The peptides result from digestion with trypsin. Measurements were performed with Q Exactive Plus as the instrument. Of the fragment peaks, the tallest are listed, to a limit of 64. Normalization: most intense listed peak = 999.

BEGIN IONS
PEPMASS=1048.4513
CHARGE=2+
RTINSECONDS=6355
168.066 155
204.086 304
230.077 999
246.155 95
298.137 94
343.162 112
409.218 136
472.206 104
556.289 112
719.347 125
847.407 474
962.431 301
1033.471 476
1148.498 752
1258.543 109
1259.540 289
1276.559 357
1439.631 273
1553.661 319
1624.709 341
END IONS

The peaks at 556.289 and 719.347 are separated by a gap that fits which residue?
The residue mass of tyrosine (Y) is 163.063, which matches the gap of 163.058.

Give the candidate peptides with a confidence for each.
DNLEANYQN[Deamidated]ADQYFYAR
Certainty: very strong, 99%

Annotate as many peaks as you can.
230.077: b(2); 246.155: y(2); 343.162: b(3); 409.218: y(3); 472.206: b(4); 556.289: y(4); 719.347: y(5); 847.407: y(6); 962.431: y(7); 1033.471: y(8); 1148.498: y(9); 1258.543: y(10)-H2O; 1259.540: y(10)-NH3; 1276.559: y(10); 1439.631: y(11); 1553.661: y(12); 1624.709: y(13)

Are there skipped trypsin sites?
No site was missed.

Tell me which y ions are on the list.
y2, y3, y4, y5, y6, y7, y8, y9, y10, y11, y12 and y13.